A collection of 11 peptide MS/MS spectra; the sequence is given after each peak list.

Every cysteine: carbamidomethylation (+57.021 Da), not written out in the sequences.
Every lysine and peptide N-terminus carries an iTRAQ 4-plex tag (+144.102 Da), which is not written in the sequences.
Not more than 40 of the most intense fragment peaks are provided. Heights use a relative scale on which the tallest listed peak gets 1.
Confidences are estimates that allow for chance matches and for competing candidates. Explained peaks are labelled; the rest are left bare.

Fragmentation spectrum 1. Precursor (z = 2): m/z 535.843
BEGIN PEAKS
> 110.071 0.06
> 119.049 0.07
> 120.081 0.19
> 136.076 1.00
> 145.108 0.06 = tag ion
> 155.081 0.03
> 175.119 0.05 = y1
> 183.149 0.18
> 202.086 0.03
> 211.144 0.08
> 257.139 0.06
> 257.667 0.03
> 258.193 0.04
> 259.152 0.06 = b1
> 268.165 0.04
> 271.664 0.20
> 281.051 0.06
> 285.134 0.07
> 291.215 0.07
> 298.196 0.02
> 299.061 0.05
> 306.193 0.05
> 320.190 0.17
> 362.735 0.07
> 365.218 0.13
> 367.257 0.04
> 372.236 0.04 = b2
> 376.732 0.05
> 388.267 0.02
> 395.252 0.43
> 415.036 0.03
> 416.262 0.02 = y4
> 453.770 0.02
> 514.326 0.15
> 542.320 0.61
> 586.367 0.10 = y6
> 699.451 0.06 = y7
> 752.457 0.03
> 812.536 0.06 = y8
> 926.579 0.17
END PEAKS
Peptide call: NLLGLALGR (confidence 90%)
Residues whose order the peaks leave open: G4-L5, A6-G8

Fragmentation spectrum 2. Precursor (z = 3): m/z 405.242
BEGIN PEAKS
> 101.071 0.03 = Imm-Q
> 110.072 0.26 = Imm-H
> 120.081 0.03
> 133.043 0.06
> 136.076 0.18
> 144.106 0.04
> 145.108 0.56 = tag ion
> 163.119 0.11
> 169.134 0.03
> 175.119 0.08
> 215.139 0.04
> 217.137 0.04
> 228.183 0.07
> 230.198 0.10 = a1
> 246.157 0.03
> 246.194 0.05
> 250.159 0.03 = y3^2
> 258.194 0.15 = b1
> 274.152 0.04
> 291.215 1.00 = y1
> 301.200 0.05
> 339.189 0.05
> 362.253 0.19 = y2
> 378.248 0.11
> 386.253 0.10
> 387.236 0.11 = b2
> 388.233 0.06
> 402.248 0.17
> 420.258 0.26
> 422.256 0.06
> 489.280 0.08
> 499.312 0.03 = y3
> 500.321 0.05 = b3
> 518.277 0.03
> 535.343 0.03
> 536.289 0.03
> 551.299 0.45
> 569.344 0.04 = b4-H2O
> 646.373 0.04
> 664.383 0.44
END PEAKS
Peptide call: IEISQHAK (confidence 98%)
Residues whose order the peaks leave open: S4-Q5

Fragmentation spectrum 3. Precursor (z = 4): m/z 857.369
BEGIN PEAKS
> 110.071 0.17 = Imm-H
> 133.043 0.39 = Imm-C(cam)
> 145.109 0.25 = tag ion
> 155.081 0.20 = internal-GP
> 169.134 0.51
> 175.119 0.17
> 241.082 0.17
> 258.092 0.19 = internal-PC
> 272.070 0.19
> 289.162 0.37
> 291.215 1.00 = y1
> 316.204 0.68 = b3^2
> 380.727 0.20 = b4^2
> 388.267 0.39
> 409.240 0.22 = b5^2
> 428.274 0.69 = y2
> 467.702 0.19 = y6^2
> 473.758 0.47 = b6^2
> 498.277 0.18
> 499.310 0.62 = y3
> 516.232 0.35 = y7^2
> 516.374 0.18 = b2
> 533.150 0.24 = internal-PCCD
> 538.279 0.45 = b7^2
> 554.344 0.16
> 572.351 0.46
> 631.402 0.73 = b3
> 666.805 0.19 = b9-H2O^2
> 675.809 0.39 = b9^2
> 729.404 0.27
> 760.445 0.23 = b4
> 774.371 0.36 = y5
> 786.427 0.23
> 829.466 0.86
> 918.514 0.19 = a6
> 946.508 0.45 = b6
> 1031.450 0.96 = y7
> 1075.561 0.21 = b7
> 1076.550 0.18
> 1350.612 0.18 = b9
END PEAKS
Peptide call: KVDEGEECDCGPVQECTNPCCDAHK (confidence 99%)
Residues whose order the peaks leave open: K1-V2, C8-D9, C10-N18, C21-D22

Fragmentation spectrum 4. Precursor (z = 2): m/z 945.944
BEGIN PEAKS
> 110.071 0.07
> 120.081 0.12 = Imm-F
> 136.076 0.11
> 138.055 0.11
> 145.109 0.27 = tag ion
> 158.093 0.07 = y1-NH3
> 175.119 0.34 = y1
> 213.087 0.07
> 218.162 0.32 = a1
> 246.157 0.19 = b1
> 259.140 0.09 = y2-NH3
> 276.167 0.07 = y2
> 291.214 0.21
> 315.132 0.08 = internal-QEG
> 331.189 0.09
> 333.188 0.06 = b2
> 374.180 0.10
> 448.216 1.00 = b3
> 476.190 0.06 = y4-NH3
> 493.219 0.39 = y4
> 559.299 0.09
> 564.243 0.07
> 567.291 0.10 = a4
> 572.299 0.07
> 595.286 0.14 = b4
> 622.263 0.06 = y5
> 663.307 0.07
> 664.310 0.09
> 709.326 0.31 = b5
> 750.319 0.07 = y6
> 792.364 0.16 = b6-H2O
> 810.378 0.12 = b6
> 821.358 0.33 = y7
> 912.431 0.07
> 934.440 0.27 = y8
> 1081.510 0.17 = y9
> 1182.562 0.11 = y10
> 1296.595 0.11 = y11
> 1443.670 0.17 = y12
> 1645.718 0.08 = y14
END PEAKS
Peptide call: TSDFNTFLAQEGCTR (confidence 99%)
Residues whose order the peaks leave open: G12-C13

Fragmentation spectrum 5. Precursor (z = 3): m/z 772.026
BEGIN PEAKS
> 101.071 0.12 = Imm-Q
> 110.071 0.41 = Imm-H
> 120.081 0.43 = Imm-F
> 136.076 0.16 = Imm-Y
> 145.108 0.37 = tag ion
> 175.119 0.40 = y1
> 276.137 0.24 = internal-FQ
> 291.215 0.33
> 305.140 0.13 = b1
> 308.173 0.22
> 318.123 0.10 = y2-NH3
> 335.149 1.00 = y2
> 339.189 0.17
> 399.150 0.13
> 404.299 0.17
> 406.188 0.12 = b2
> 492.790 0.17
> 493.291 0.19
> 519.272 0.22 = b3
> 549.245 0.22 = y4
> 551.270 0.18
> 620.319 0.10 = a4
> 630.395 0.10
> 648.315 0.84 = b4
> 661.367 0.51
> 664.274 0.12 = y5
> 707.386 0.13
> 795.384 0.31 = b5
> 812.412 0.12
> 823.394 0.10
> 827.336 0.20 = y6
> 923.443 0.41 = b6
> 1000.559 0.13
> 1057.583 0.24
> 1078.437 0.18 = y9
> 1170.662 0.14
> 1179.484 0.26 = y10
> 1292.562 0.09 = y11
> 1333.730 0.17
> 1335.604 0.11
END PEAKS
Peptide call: CTLEFQVITGGHYDVDCR (confidence 99%)
Residues whose order the peaks leave open: G10-H12, V15-D16

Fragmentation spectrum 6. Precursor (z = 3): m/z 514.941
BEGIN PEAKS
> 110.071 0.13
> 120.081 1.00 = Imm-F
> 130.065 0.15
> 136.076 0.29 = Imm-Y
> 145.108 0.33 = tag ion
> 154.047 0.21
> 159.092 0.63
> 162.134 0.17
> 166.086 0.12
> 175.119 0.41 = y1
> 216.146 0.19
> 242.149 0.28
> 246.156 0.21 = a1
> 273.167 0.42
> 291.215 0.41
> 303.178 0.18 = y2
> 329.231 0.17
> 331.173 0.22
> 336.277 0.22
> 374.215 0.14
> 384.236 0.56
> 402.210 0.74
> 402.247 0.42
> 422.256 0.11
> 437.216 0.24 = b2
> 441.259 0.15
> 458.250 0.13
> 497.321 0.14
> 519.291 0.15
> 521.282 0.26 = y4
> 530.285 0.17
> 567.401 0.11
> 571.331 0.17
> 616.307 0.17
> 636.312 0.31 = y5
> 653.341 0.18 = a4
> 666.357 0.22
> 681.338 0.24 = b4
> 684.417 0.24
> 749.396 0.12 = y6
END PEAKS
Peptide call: EYPFILDAFQR (confidence 99%)
Residues whose order the peaks leave open: E1-Y2, P3-F4, A8-F9

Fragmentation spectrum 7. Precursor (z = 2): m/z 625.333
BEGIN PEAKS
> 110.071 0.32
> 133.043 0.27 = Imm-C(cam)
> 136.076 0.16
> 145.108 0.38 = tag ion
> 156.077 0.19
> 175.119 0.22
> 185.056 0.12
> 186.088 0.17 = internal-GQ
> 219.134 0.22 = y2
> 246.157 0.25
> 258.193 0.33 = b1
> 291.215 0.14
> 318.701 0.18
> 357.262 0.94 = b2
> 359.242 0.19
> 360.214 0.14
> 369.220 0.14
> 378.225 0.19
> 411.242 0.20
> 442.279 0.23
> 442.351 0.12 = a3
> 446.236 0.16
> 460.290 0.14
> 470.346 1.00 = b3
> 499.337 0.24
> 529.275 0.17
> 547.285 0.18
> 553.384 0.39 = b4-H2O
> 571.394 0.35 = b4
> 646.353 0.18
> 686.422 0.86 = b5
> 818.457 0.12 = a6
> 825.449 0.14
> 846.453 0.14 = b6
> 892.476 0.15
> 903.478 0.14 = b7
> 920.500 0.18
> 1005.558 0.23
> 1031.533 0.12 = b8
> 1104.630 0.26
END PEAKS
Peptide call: IVITDCGQLS (confidence 99%)
Residues whose order the peaks leave open: L9-S10

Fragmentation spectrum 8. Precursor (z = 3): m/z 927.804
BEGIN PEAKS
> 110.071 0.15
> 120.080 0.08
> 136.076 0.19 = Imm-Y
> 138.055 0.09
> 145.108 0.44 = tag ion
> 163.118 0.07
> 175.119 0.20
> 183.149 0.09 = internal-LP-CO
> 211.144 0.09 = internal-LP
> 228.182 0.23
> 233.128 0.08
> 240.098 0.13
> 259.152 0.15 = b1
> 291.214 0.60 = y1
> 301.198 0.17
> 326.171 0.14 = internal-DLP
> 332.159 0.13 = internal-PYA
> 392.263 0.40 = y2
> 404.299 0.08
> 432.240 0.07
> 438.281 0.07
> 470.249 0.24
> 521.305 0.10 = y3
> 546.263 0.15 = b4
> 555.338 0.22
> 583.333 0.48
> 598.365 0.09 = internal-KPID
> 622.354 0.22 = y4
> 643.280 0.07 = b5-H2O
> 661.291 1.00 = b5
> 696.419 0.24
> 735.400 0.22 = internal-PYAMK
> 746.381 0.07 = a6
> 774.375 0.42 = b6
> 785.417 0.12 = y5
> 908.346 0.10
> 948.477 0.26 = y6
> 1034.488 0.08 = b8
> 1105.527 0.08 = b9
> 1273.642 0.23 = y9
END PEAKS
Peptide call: NGTEDLPYAMKPIDYYTETK (confidence 99%)
Residues whose order the peaks leave open: G2-E4, P7-Y8, M10-K11, P12-D14

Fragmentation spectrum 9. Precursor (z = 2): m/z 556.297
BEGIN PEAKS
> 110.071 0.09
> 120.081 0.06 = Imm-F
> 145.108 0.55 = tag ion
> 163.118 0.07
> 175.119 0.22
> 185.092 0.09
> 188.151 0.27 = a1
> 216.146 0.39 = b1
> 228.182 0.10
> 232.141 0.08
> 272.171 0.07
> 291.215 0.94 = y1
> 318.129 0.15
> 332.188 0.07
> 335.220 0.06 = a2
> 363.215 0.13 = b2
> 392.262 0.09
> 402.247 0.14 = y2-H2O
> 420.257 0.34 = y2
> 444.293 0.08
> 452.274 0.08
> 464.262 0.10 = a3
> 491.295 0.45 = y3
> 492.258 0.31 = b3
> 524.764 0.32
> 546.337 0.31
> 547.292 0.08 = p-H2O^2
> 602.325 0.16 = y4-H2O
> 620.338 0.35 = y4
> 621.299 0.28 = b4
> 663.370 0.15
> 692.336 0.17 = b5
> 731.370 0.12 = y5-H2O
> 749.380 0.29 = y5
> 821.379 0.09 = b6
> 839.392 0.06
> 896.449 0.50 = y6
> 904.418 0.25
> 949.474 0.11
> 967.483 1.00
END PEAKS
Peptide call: AFEEAEK (confidence 99%)
Residues whose order the peaks leave open: none

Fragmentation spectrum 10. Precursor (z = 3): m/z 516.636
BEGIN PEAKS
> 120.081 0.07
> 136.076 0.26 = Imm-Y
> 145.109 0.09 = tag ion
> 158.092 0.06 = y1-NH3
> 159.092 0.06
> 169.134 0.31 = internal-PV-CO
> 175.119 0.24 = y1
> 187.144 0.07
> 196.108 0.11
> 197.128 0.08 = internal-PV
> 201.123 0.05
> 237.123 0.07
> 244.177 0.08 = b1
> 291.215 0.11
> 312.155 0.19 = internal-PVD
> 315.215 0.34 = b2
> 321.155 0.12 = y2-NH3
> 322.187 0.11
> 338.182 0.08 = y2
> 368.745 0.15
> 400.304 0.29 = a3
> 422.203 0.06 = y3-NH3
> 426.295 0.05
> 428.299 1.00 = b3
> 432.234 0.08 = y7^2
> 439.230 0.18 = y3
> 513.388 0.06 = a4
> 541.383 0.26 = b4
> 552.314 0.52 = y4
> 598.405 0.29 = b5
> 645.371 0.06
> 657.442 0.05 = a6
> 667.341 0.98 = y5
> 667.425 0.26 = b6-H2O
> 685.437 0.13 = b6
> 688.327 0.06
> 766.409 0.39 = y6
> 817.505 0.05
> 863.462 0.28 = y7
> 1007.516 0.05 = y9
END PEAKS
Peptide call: VALIGSPVDLTYR (confidence 99%)
Residues whose order the peaks leave open: none

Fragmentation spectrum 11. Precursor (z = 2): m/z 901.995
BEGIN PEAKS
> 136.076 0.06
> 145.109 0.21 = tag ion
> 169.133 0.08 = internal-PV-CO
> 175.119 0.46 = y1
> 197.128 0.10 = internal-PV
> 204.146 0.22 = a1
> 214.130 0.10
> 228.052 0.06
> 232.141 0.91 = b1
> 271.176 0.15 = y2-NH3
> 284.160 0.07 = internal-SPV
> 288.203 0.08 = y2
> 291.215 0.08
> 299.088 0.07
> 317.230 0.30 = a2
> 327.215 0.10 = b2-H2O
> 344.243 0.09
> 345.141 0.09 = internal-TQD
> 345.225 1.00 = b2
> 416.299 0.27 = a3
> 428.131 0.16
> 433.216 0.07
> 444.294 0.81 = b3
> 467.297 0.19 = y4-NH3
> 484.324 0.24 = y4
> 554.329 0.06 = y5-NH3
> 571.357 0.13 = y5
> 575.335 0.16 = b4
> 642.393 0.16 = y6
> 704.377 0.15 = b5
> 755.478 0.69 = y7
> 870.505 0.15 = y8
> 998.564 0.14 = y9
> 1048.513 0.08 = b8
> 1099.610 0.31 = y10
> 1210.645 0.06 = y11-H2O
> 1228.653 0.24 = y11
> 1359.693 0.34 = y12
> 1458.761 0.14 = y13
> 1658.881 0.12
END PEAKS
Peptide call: SIVMETQDLASPVLR (confidence 99%)
Residues whose order the peaks leave open: P12-V13

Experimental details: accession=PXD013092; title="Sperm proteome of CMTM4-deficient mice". The specimen is from Mus musculus. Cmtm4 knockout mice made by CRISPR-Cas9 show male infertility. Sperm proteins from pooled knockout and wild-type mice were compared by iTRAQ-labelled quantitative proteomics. Experimental condition: material: sperm; itraq mix: Cmtm4 knockout and wild type. For digestion, trypsin was used. Instrument for these spectra: Q Exactive.